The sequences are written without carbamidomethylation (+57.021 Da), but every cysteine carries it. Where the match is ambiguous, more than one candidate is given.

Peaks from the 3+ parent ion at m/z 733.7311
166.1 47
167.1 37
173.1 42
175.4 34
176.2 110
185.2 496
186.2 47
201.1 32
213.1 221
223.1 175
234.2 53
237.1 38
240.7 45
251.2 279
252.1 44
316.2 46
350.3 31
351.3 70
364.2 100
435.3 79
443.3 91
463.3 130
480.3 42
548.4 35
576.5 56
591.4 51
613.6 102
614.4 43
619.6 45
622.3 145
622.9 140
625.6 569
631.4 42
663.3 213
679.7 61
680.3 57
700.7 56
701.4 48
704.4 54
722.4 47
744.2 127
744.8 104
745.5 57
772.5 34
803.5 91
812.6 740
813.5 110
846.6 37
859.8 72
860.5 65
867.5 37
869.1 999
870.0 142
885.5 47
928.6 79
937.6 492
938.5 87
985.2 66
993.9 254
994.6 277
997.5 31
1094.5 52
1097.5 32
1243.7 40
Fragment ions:
185.2 y1
351.3 y2
176.2 y2^2+
480.3 y3
240.7 y3^2+
722.4 y5
885.5 y6
443.3 y6^2+
1243.7 y9
622.3 y9^2+
744.2 y11^2+
812.6 y12^2+
869.1 y13^2+
937.6 y14^2+
625.6 y14^3+
993.9 y15^2+
663.3 y15^3+
213.1 b2
463.3 b4
576.5 b5
591.4 y4-H2O
704.4 y5-H2O
867.5 y6-H2O
997.5 y7-NH3
1097.5 y8-H2O
803.5 y12-H2O^2+
Hits: {"VILHLK(+8)EDQTEYLEER(+10)R(+10)": "99%"}
Modifications: a heavy SILAC label on K6, a heavy SILAC label on R16 and a heavy SILAC label on R17; Theoretical neutral mass: 2198.1690 Da; Intensity explained: 64%; Backbone bonds with an ion: 11 of 16; Observed mass: 2198.171 Da; Stretches of unproven order: V1-I2, E7-D8, Q9-E11, L13-E14

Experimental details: Derived from Homo sapiens. Instrument = Orbitrap Fusion. Fragment m/z values are accurate only to about 0.5.